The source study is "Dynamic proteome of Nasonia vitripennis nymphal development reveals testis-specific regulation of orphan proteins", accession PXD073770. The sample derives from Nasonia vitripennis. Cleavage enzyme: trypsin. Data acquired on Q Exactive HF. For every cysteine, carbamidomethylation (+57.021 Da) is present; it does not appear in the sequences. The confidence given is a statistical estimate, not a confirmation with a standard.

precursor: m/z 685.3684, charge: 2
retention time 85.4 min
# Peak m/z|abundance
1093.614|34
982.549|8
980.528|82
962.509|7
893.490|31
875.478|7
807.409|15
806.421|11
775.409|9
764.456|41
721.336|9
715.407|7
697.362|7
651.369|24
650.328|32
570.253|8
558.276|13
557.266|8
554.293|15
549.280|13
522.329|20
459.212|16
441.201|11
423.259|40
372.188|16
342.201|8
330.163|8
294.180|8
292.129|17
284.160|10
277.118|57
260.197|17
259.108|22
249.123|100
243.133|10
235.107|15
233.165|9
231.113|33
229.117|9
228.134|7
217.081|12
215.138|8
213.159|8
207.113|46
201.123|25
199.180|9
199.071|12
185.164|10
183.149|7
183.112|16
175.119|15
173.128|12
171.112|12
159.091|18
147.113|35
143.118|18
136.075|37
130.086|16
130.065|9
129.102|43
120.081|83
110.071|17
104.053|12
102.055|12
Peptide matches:
- EFLSELEVYLK, probability 99%
Mods: none
Molecular formula: C65H100N12O20
Calculated mass: 1368.7177 Da
Precursor mass error: +3.3 ppm
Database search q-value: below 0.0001
Source protein: HMG box domain-containing protein (100114857, A0A7M7G3S8)
Observed mass: 1368.722 Da
Interpreted peaks: {"y1": 147.11, "y2": 260.20, "y3": 423.26, "y4": 522.33, "y5": 651.37, "y6": 764.46, "y7": 893.49, "y8": 980.53, "y9": 1093.61, "b2": 277.12, "y1-H2O": 129.10, "y1-NH3": 130.09, "y7-H2O": 875.48, "y8-H2O": 962.51, "b2-H2O": 259.11, "b3-H2O": 372.19, "a1": 102.06, "a2": 249.12, "int(LS-CO)": 173.13, "int(LS-H2O)": 183.11, "int(SE-H2O)": 199.07, "int(LS)": 201.12, "int(EL-CO)": 215.14, "int(SE)": 217.08, "int(EV)": 229.12, "int(EL)": 243.13, "int(LSE)": 330.16, "int(LEV)": 342.20, "imm F": 120.08, "imm Y": 136.08}